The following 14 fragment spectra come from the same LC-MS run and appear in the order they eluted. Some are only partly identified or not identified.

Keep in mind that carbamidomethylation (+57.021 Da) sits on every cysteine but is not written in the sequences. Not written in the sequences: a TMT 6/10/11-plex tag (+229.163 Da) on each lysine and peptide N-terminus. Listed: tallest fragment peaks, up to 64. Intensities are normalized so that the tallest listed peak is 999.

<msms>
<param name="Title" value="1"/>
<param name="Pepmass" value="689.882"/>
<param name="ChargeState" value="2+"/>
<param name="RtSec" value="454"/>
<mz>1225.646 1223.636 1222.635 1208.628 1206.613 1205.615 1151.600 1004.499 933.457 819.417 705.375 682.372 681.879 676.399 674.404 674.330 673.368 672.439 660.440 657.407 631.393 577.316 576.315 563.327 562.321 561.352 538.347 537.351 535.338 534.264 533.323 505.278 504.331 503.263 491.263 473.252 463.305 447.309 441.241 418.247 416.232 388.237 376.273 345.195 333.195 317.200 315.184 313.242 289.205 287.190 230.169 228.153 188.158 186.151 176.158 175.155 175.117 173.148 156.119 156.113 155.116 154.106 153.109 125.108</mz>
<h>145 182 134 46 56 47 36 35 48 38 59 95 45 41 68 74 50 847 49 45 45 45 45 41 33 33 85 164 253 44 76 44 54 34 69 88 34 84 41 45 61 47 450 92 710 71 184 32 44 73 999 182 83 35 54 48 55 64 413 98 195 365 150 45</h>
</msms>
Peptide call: STSAQNNAK (0.85)
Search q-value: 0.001
Order taken from the database: Q5-N6
Assigned peaks:
| m/z | ion |
|---|---|
| 376.273 | y1+ |
| 447.309 | y2+ |
| 561.352 | y3+ |
| 317.200 | b1+ |
| 418.247 | b2+ |
| 505.278 | b3+ |
| 576.315 | b4+ |
| 289.205 | a1+ |
| 230.169 | cleaved tag |

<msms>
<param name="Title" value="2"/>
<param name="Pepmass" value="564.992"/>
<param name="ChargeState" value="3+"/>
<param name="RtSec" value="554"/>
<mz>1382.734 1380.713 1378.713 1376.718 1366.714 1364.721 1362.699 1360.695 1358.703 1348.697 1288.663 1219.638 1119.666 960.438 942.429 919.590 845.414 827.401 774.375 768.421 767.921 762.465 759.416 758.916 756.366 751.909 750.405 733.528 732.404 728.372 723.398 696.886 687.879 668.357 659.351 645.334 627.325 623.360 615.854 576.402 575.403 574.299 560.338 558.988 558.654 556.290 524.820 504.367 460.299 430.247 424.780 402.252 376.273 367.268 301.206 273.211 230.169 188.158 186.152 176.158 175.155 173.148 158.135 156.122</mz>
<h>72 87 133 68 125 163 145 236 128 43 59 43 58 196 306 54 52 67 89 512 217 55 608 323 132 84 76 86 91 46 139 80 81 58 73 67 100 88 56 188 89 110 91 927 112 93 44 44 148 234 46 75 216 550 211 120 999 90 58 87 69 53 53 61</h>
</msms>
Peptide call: AEGSP[+15.9949]SEGKK (0.60)
Assigned peaks:
| m/z | ion |
|---|---|
| 376.273 | y1+ |
| 733.528 | y2+ |
| 367.268 | y2++ |
| 919.590 | y4+ |
| 460.299 | y4++ |
| 1119.666 | y6+ |
| 560.338 | y6++ |
| 696.886 | y9++ |
| 301.206 | b1+ |
| 430.247 | b2+ |
| 574.299 | b4+ |
| 774.375 | b6+ |
| 960.438 | b8+ |
| 659.351 | b9++ |
| 623.360 | y8-H2O++ |
| 687.879 | y9-H2O++ |
| 556.290 | b4-H2O+ |
| 756.366 | b6-H2O+ |
| 942.429 | b8-H2O+ |
| 273.211 | a1+ |
| 402.252 | a2+ |
| 558.988 | precursor-H2O+++ |
| 230.169 | cleaved tag |

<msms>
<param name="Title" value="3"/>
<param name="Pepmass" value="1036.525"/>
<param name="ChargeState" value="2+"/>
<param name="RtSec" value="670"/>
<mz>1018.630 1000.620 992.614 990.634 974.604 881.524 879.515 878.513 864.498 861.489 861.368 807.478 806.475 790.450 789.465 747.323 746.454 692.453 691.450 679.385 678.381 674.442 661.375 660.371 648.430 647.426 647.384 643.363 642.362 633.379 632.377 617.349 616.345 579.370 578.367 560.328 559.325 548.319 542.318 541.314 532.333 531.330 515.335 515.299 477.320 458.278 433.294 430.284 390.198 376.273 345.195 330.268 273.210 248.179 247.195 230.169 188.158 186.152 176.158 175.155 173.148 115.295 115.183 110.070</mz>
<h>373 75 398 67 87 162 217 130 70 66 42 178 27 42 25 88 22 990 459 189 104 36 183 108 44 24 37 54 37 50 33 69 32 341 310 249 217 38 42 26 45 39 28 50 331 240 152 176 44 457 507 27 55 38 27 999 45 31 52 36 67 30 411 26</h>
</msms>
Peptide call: CQGGN[+0.9840]NAGHTVVVDGK (0.45) or CQ[+0.9840]GGNNAGHTVVVDGK (0.35)
The fragments leave the site open.
Assigned peaks for the first candidate:
| m/z | ion |
|---|---|
| 376.273 | y1+ |
| 433.294 | y2+ |
| 548.319 | y3+ |
| 647.384 | y4+ |
| 746.454 | y5+ |
| 542.318 | y8++ |
| 390.198 | b1+ |
| 747.323 | b5+ |
| 861.368 | b6+ |
| 110.070 | imm H |
| 230.169 | cleaved tag |

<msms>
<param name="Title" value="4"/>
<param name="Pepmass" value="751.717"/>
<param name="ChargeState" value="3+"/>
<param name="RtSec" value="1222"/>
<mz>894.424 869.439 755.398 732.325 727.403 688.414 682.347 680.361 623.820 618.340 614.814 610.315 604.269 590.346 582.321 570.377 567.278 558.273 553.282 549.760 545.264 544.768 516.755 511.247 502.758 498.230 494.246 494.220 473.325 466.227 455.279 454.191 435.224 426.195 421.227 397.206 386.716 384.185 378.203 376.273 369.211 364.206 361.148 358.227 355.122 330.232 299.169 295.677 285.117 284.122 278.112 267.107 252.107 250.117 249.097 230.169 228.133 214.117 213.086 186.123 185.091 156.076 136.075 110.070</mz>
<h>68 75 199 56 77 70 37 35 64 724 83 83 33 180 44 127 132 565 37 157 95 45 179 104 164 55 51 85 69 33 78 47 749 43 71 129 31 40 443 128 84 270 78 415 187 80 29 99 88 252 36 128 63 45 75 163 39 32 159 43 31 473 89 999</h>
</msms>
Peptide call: QPYHNYTLLPDALNVEH (0.99)
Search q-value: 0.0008
Order taken from the database: P10-D11, A12-L13
Assigned peaks:
| m/z | ion |
|---|---|
| 156.076 | y1+ |
| 285.117 | y2+ |
| 384.185 | y3+ |
| 498.230 | y4+ |
| 682.347 | y6+ |
| 894.424 | y8+ |
| 358.227 | b1+ |
| 455.279 | b2+ |
| 618.340 | b3+ |
| 755.398 | b4+ |
| 378.203 | b4++ |
| 869.439 | b5+ |
| 435.224 | b5++ |
| 516.755 | b6++ |
| 567.278 | b7++ |
| 623.820 | b8++ |
| 680.361 | b9++ |
| 267.107 | y2-H2O+ |
| 558.273 | b7-H2O++ |
| 614.814 | b8-H2O++ |
| 330.232 | a1+ |
| 590.346 | a3+ |
| 727.403 | a4+ |
| 185.091 | internal PD-CO |
| 186.123 | internal NV-CO |
| 213.086 | internal PD |
| 214.117 | internal NV |
| 228.133 | internal LN |
| 250.117 | internal NY-CO |
| 252.107 | internal HN |
| 278.112 | internal NY |
| 284.122 | internal PDA |
| 299.169 | internal ALN |
| 397.206 | internal LPDA |
| 511.247 | internal PDALN |
| 610.315 | internal PDALNV |
| 110.070 | imm H |
| 136.075 | imm Y |
| 230.169 | cleaved tag |

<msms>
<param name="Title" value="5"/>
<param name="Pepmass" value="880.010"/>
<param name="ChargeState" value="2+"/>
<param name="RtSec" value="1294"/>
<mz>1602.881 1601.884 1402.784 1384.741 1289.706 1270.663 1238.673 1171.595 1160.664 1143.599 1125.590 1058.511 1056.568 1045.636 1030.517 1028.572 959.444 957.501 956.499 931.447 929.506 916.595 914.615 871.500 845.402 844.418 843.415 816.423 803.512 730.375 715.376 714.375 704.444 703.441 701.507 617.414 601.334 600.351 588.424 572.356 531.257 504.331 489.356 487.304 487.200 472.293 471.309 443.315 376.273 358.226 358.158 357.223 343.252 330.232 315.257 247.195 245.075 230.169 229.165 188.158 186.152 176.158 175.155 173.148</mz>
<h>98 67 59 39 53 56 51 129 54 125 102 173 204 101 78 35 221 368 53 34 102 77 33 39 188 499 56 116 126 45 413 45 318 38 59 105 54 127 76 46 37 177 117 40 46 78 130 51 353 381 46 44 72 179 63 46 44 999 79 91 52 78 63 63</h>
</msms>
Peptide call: LEEEDNVLVLK (0.99)
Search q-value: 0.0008
Order taken from the database: none
Assigned peaks:
| m/z | ion |
|---|---|
| 376.273 | y1+ |
| 489.356 | y2+ |
| 588.424 | y3+ |
| 701.507 | y4+ |
| 914.615 | y6+ |
| 343.252 | b1+ |
| 472.293 | b2+ |
| 601.334 | b3+ |
| 730.375 | b4+ |
| 845.402 | b5+ |
| 959.444 | b6+ |
| 1058.511 | b7+ |
| 1171.595 | b8+ |
| 1270.663 | b9+ |
| 315.257 | a1+ |
| 931.447 | a6+ |
| 1030.517 | a7+ |
| 1143.599 | a8+ |
| 871.500 | precursor-NH3++ |
| 230.169 | cleaved tag |

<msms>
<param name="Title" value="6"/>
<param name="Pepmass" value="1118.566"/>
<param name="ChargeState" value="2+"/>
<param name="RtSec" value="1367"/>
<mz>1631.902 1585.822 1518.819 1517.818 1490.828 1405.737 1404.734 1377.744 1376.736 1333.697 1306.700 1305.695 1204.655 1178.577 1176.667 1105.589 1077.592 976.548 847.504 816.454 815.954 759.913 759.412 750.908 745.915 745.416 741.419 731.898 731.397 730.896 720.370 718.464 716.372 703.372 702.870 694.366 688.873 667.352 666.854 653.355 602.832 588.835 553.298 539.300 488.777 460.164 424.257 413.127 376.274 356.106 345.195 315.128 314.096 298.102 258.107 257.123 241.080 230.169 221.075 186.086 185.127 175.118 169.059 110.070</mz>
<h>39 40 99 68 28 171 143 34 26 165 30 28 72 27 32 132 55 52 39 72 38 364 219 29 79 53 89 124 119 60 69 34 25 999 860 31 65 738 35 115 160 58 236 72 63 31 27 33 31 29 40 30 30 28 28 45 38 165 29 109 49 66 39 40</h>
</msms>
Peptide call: MKEEEVEALLAGQEDS (0.99)
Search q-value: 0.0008
Order taken from the database: M1-K2, A11-E14, D15-S16
Assigned peaks:
| m/z | ion |
|---|---|
| 221.075 | y2+ |
| 718.464 | b2+ |
| 847.504 | b3+ |
| 976.548 | b4+ |
| 1105.589 | b5+ |
| 1204.655 | b6+ |
| 1333.697 | b7+ |
| 1404.734 | b8+ |
| 702.870 | b8++ |
| 1517.818 | b9+ |
| 759.412 | b9++ |
| 815.954 | b10++ |
| 460.164 | y4-H2O+ |
| 1077.592 | a5+ |
| 1176.667 | a6+ |
| 1305.695 | a7+ |
| 1376.736 | a8+ |
| 257.123 | internal AGQ |
| 315.128 | internal GQE |
| 230.169 | cleaved tag |
| 703.372 | b8++ M+1 |
| 759.913 | b9++ M+1 |
| 816.454 | b10++ M+1 |
| 1306.700 | a7+ M+1 |
| 1377.744 | a8+ M+1 |
| 1405.737 | b8+ M+1 |
| 1518.819 | b9+ M+1 |

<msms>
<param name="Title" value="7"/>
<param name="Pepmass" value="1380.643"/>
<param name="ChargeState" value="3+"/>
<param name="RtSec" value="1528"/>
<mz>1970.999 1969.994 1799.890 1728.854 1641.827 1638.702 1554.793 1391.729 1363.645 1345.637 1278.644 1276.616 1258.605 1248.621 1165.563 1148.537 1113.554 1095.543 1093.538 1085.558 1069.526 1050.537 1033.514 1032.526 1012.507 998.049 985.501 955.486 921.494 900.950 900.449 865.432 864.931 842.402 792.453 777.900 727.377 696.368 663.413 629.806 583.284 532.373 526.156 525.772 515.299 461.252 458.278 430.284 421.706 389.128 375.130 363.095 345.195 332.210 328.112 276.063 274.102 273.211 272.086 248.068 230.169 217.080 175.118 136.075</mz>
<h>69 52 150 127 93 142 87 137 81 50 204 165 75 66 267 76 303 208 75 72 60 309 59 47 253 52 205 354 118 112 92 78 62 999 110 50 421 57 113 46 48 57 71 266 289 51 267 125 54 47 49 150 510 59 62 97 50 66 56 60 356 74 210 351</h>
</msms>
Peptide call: DLGPDDLGTYSCDVTDTDGIASSYLIDEEEMKR picked at isotope +1 (0.99)
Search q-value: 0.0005
Order taken from the database: P4-D5, C12-D13, V14-D16, T17-D18, G19-I20
Assigned peaks:
| m/z | ion |
|---|---|
| 175.118 | y1+ |
| 532.373 | y2+ |
| 663.413 | y3+ |
| 332.210 | y3++ |
| 792.453 | y4+ |
| 921.494 | y5+ |
| 461.252 | y5++ |
| 1050.537 | y6+ |
| 525.772 | y6++ |
| 1165.563 | y7+ |
| 583.284 | y7++ |
| 1278.644 | y8+ |
| 1391.729 | y9+ |
| 696.368 | y9++ |
| 1554.793 | y10+ |
| 777.900 | y10++ |
| 1641.827 | y11+ |
| 1728.854 | y12+ |
| 864.931 | y12++ |
| 1799.890 | y13+ |
| 900.449 | y13++ |
| 1969.994 | y15+ |
| 985.501 | y15++ |
| 1093.538 | y17++ |
| 345.195 | b1+ |
| 458.278 | b2+ |
| 515.299 | b3+ |
| 727.377 | b5+ |
| 842.402 | b6+ |
| 955.486 | b7+ |
| 1012.507 | b8+ |
| 1113.554 | b9+ |
| 1276.616 | b10+ |
| 1363.645 | b11+ |
| 1638.702 | b13+ |
| 1032.526 | y6-H2O+ |
| 1033.514 | y6-NH3+ |
| 1148.537 | y7-NH3+ |
| 1095.543 | b9-H2O+ |
| 1258.605 | b10-H2O+ |
| 1345.637 | b11-H2O+ |
| 430.284 | a2+ |
| 1085.558 | a9+ |
| 1248.621 | a10+ |
| 217.080 | internal TD |
| 248.068 | internal SC |
| 274.102 | internal TDG |
| 276.063 | internal CD |
| 328.112 | internal PDD |
| 363.095 | internal SCD |
| 375.130 | internal CDV |
| 389.128 | internal DTDG |
| 526.156 | internal YSCD |
| 136.075 | imm Y |
| 230.169 | cleaved tag |
| 865.432 | y12++ M+1 |
| 900.950 | y13++ M+1 |
| 1970.999 | y15+ M+1 |

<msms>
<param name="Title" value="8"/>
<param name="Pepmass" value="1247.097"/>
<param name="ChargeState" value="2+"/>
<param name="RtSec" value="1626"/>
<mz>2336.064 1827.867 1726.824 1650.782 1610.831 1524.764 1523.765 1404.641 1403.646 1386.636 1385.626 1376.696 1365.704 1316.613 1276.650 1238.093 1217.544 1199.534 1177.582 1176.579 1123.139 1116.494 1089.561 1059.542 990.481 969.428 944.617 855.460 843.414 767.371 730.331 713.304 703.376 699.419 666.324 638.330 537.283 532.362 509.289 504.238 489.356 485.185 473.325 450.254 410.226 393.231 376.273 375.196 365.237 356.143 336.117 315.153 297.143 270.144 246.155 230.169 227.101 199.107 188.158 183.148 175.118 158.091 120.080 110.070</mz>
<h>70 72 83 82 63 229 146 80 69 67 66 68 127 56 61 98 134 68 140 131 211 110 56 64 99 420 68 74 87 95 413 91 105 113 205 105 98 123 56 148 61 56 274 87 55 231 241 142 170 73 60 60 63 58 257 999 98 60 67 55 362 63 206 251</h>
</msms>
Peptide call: YGSETSDFTVSVFIPEEEAR picked at isotope +1 (0.99)
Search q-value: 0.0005
Order taken from the database: S6-D7, P15-E16
Assigned peaks:
| m/z | ion |
|---|---|
| 175.118 | y1+ |
| 246.155 | y2+ |
| 375.196 | y3+ |
| 504.238 | y4+ |
| 730.331 | y6+ |
| 843.414 | y7+ |
| 990.481 | y8+ |
| 1176.579 | y10+ |
| 638.330 | y11++ |
| 1376.696 | y12+ |
| 1523.765 | y13+ |
| 393.231 | b1+ |
| 450.254 | b2+ |
| 537.283 | b3+ |
| 666.324 | b4+ |
| 767.371 | b5+ |
| 969.428 | b7+ |
| 1116.494 | b8+ |
| 1217.544 | b9+ |
| 1316.613 | b10+ |
| 1403.646 | b11+ |
| 158.091 | y1-NH3+ |
| 713.304 | y6-NH3+ |
| 1199.534 | b9-H2O+ |
| 1385.626 | b11-H2O+ |
| 365.237 | a1+ |
| 509.289 | a3+ |
| 1238.093 | precursor-NH3++ |
| 199.107 | internal PE-CO |
| 227.101 | internal PE |
| 356.143 | internal PEE |
| 485.185 | internal PEEE |
| 120.080 | imm F |
| 230.169 | cleaved tag |
| 1177.582 | y10+ M+1 |
| 1386.636 | b11-H2O+ M+1 |
| 1404.641 | b11+ M+1 |
| 1524.764 | y13+ M+1 |

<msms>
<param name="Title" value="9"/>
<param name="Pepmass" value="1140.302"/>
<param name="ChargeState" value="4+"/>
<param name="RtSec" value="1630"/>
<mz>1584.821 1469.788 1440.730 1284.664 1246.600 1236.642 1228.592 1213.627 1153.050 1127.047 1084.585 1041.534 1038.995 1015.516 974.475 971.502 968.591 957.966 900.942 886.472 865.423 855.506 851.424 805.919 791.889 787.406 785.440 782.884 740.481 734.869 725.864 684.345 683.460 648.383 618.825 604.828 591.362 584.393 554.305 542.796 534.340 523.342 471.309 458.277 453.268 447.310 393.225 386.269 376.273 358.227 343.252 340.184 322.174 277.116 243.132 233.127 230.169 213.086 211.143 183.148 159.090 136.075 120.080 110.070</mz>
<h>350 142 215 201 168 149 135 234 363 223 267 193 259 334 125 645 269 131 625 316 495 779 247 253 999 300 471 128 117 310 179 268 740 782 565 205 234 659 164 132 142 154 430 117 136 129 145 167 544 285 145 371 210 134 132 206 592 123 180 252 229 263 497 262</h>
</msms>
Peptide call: RPTPPASGNEMTNFAFELDPLELEEEEAELGEHGGSAK picked at isotope +1 (0.99)
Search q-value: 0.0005
Order taken from the database: P2-N9, L18-D19, P20-E27, G31-E32
Assigned peaks:
| m/z | ion |
|---|---|
| 376.273 | y1+ |
| 447.310 | y2+ |
| 534.340 | y3+ |
| 591.362 | y4+ |
| 648.383 | y5+ |
| 785.440 | y6+ |
| 393.225 | y6++ |
| 971.502 | y8+ |
| 1084.585 | y9+ |
| 542.796 | y9++ |
| 1213.627 | y10+ |
| 1284.664 | y11+ |
| 1127.047 | y19++ |
| 386.269 | b1+ |
| 554.305 | b9++ |
| 1236.642 | b10+ |
| 618.825 | b10++ |
| 684.345 | b11++ |
| 734.869 | b12++ |
| 791.889 | b13++ |
| 865.423 | b14++ |
| 900.942 | b15++ |
| 974.475 | b16++ |
| 1038.995 | b17++ |
| 1153.050 | b19++ |
| 725.864 | b12-H2O++ |
| 782.884 | b13-H2O++ |
| 183.148 | internal PL-CO |
| 211.143 | internal PL |
| 213.086 | internal DP |
| 243.132 | internal EL |
| 277.116 | internal FE |
| 322.174 | internal PLE-H2O |
| 340.184 | internal PLE |
| 453.268 | internal PLEL |
| 110.070 | imm H |
| 120.080 | imm F |
| 230.169 | cleaved tag |

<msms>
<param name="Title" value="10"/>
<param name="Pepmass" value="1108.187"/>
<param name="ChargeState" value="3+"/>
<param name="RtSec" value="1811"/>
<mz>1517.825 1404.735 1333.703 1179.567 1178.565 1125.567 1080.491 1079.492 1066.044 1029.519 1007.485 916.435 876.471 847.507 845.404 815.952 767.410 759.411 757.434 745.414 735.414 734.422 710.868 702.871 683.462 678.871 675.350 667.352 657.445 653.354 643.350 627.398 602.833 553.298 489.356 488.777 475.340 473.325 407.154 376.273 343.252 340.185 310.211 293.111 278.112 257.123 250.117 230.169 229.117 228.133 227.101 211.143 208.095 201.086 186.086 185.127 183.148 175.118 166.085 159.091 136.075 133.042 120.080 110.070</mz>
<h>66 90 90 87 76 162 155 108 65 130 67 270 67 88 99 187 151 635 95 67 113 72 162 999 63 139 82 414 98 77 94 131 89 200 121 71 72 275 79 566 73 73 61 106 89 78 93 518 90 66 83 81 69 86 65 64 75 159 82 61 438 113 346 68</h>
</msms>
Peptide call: MKEEEVEALMAGQEDSNGCINYEAF (0.75)
Assigned peaks:
| m/z | ion |
|---|---|
| 166.085 | y1+ |
| 847.507 | b3+ |
| 488.777 | b4++ |
| 553.298 | b5++ |
| 602.833 | b6++ |
| 1333.703 | b7+ |
| 667.352 | b7++ |
| 1404.735 | b8+ |
| 702.871 | b8++ |
| 1517.825 | b9+ |
| 759.411 | b9++ |
| 257.123 | internal AGQ |
| 407.154 | internal NYE |
| 120.080 | imm F |
| 133.042 | imm C(cam) |
| 136.075 | imm Y |
| 230.169 | cleaved tag |

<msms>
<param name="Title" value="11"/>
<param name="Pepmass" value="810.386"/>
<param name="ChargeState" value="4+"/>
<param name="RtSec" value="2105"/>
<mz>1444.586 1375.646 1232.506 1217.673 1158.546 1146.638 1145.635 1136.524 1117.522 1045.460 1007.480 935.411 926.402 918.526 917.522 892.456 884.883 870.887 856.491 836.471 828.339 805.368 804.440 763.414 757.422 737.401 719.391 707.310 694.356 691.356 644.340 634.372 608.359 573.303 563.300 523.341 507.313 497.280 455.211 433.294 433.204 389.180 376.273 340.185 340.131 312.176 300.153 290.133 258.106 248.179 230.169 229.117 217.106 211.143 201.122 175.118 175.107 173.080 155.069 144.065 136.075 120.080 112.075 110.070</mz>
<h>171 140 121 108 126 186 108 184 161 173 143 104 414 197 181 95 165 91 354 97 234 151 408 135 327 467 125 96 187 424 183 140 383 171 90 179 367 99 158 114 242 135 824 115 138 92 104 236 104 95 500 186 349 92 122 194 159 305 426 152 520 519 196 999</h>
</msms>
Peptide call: EVDALVHLYGLEDEHELGGEFVDEHR picked at isotope +2 (0.85)
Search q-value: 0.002
Order taken from the database: E1-D3, L8-E16, G18-E24
Assigned peaks:
| m/z | ion |
|---|---|
| 175.118 | y1+ |
| 312.176 | y2+ |
| 1045.460 | y9+ |
| 1158.546 | y10+ |
| 573.303 | b3+ |
| 644.340 | b4+ |
| 757.422 | b5+ |
| 856.491 | b6+ |
| 497.280 | b7++ |
| 300.153 | internal DAL |
| 433.204 | internal GEFV |
| 110.070 | imm H |
| 120.080 | imm F |
| 136.075 | imm Y |
| 230.169 | cleaved tag |

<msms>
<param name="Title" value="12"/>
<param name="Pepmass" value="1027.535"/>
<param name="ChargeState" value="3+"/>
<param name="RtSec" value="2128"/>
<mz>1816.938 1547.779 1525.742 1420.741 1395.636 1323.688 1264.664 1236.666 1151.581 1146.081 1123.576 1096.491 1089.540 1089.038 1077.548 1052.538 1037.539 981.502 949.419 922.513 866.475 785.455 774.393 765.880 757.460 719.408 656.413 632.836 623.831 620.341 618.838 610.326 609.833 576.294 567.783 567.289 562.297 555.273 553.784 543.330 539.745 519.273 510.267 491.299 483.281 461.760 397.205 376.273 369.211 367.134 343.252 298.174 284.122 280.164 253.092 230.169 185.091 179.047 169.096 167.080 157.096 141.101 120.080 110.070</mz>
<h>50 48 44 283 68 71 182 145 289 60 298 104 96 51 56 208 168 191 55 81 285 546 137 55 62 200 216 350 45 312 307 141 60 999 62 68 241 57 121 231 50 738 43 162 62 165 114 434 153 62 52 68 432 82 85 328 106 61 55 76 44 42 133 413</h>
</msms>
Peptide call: LAEIEHDNIPADLPSIAADFVEDK (0.99)
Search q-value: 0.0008
Order taken from the database: A2-E3, P10-D12
Assigned peaks:
| m/z | ion |
|---|---|
| 376.273 | y1+ |
| 491.299 | y2+ |
| 620.341 | y3+ |
| 719.408 | y4+ |
| 866.475 | y5+ |
| 981.502 | y6+ |
| 1052.538 | y7+ |
| 1123.576 | y8+ |
| 562.297 | y8++ |
| 1236.666 | y9+ |
| 618.838 | y9++ |
| 1323.688 | y10+ |
| 1420.741 | y11+ |
| 1816.938 | y15+ |
| 343.252 | b1+ |
| 543.330 | b3+ |
| 656.413 | b4+ |
| 785.455 | b5+ |
| 922.513 | b6+ |
| 461.760 | b6++ |
| 1037.539 | b7+ |
| 519.273 | b7++ |
| 1151.581 | b8+ |
| 576.294 | b8++ |
| 1264.664 | b9+ |
| 632.836 | b9++ |
| 1547.779 | b12+ |
| 774.393 | b12++ |
| 553.784 | y8-NH3++ |
| 609.833 | y9-H2O++ |
| 510.267 | b7-H2O++ |
| 567.289 | b8-H2O++ |
| 567.783 | b8-NH3++ |
| 623.831 | b9-H2O++ |
| 765.880 | b12-NH3++ |
| 757.460 | a5+ |
| 141.101 | internal PA-CO |
| 157.096 | internal PS-CO |
| 167.080 | internal PS-H2O |
| 169.096 | internal PA |
| 185.091 | internal PS |
| 253.092 | internal HD |
| 280.164 | internal LPS-H2O |
| 284.122 | internal PAD |
| 298.174 | internal LPS |
| 367.134 | internal HDN |
| 369.211 | internal PSIA |
| 397.205 | internal IPAD |
| 555.273 | internal PSIAAD |
| 110.070 | imm H |
| 120.080 | imm F |
| 230.169 | cleaved tag |

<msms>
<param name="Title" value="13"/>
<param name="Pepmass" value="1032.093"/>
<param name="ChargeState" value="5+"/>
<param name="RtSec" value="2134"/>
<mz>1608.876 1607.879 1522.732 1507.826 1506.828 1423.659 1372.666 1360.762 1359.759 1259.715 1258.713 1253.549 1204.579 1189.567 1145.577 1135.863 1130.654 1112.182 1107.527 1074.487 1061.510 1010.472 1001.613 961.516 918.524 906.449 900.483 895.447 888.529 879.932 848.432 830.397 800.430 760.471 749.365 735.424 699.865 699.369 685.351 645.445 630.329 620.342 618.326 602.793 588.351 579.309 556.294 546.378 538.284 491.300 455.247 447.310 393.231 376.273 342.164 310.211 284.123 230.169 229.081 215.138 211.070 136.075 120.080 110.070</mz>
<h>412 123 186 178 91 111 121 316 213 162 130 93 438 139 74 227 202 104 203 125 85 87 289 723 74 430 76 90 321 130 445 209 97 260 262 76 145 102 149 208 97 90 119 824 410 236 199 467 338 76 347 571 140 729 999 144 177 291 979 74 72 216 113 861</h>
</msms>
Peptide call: YWPTEPGEYAVHVICDDEDIRDSPFIAHIQPAPPDCFPDK picked at isotope +1 (0.98)
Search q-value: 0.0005
Order taken from the database: P3-E5, P6-E8, Y9-A10, I14-D19, I20-F25, H28-Q30, P31-A32
Assigned peaks:
| m/z | ion |
|---|---|
| 376.273 | y1+ |
| 491.300 | y2+ |
| 588.351 | y3+ |
| 735.424 | y4+ |
| 895.447 | y5+ |
| 1010.472 | y6+ |
| 1107.527 | y7+ |
| 1204.579 | y8+ |
| 602.793 | y8++ |
| 1372.666 | y10+ |
| 393.231 | b1+ |
| 579.309 | b2+ |
| 906.449 | b5+ |
| 1189.567 | b8+ |
| 1423.659 | b10+ |
| 1522.732 | b11+ |
| 830.397 | b12++ |
| 879.932 | b13++ |
| 1253.549 | b19++ |
| 1074.487 | b25+++ |
| 1112.182 | b26+++ |
| 1135.863 | b27+++ |
| 284.123 | internal EPG |
| 110.070 | imm H |
| 120.080 | imm F |
| 136.075 | imm Y |
| 230.169 | cleaved tag |

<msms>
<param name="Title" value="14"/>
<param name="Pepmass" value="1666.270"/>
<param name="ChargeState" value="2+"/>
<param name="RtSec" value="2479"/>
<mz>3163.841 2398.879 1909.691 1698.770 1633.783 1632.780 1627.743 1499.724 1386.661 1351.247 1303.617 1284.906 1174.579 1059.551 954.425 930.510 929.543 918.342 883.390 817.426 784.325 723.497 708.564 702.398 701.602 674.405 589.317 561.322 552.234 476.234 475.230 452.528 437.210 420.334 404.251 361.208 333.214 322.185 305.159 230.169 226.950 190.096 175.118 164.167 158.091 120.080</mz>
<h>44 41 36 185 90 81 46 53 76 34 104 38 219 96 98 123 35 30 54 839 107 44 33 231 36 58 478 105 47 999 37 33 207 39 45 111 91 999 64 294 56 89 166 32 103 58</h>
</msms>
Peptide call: MDLIDLEDETIDAEVMNSLAVTMDDFR picked at isotope +1 (0.99)
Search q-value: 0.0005
Order taken from the database: T10-D12, E14-L19, T22-M23
Assigned peaks:
| m/z | ion |
|---|---|
| 175.118 | y1+ |
| 322.185 | y2+ |
| 437.210 | y3+ |
| 552.234 | y4+ |
| 784.325 | y6+ |
| 883.390 | y7+ |
| 954.425 | y8+ |
| 1627.743 | y14+ |
| 1698.770 | y15+ |
| 361.208 | b1+ |
| 476.234 | b2+ |
| 589.317 | b3+ |
| 702.398 | b4+ |
| 817.426 | b5+ |
| 930.510 | b6+ |
| 1059.551 | b7+ |
| 1174.579 | b8+ |
| 1303.617 | b9+ |
| 1632.780 | b12+ |
| 158.091 | y1-NH3+ |
| 305.159 | y2-NH3+ |
| 1386.661 | b10-H2O+ |
| 333.214 | a1+ |
| 561.322 | a3+ |
| 674.405 | a4+ |
| 120.080 | imm F |
| 230.169 | cleaved tag |
| 1633.783 | b12+ M+1 |

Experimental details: They suggest casein labelled with tandem mass tags (TMT) and measured in four runs, possibly as a method or standard test. Digest: trypsin. Ion dissociation was performed by HCD.